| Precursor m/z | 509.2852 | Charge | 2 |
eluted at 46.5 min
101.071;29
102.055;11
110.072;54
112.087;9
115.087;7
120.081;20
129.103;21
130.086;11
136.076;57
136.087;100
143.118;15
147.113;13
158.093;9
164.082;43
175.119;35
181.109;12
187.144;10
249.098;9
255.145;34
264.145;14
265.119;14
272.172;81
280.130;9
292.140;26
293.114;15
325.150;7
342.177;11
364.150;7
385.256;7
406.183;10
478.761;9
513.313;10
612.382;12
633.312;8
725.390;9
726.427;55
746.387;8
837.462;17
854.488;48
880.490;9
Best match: (+26)-HQNVQLPR
Estimated probability: 0.90
Modified residues: an acetaldehyde adduct on the N-terminus
Mass error: +4.2 ppm
Explained intensity: 69%
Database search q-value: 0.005
Source protein: Polypyrimidine tract-binding protein 1 (PTBP1, P26599)
Residues: 437-444
Stretches of unproven order: none
Peak assignments: 101.071: immonium Q; 110.072: immonium H; 112.087: immonium R-NH3; 136.087: a1; 158.093: y1-NH3; 164.082: b1; 175.119: y1; 255.145: y2-NH3; 264.145: a2; 272.172: y2; 292.140: b2; 342.177: QNV internal; 385.256: y3; 406.183: b3; 513.313: y4; 612.382: y5; 633.312: b5; 726.427: y6; 837.462: y7-NH3; 854.488: y7

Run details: Species listed for the study: Escherichia coli and Homo sapiens. Peptides were produced with trypsin as the protease. Fragmentation was done with HCD.